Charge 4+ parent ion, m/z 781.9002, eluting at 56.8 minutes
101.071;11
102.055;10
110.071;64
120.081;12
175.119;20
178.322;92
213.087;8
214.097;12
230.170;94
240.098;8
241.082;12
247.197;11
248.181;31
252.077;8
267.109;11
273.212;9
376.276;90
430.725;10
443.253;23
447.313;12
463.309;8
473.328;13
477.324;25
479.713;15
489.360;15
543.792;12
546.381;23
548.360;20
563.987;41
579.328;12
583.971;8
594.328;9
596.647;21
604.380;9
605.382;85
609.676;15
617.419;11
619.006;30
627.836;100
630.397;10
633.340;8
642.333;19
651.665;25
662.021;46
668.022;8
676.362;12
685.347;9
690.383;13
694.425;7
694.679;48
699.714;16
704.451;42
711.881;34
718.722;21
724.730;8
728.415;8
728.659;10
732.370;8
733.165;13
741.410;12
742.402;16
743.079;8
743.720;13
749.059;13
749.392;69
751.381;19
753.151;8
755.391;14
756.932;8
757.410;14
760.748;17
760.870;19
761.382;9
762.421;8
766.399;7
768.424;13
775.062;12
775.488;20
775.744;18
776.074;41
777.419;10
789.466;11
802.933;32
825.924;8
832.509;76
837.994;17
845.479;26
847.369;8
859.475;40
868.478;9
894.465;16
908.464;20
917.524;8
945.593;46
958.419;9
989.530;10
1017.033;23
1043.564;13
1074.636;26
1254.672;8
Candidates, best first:
1. [TMT6plex]-SVRPTDSNVS[Phospho]PAIS[Phospho]IHEIGAVGATK[TMT6plex], 98%
Elemental formula: C123[13C]8H222N34[15N]2O47P2
Calculated mass: 3123.5772 Da
Error: -1.8 ppm
Share of listed intensity explained: 43%
Backbone bonds with an ion: 12 of 24
Taxon: Mus musculus
Order taken from the database: S1-D6, S7-N8, V9-A12, I13-H16
Peak identities:
102.055  immonium E
110.071  immonium H
230.170  tag ion
376.276  y1
443.253  b6 2+
477.324  y2
543.792  b8 2+
548.360  y3
605.382  y4
627.836  b10-H3PO4 2+
676.362  b11-H3PO4 2+
704.451  y5
711.881  b12-H3PO4 2+
757.410  p-H3PO4 4+
760.870  b12 2+
768.424  b13-H3PO4 2+
775.488  y6
789.466  y14-H3PO4 2+
802.933  y13 2+
832.509  y7
837.994  y15-H3PO4 2+
868.478  b6-NH3
908.464  b15-H3PO4 2+
945.593  y8
1074.636  y9
1254.672  b10-H3PO4

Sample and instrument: Organism(s): Mus musculus. Sample details: strain: C57BL/6J; material: quadriceps muscle; extract: TiO2 phosphopeptide enrichment (acetyl-lysine flow-through); sex: female; mixed groups: young, aged, aged + Corylin, pooled reference. Protein digestion was performed with trypsin. Spectra were acquired on Orbitrap Fusion Lumos.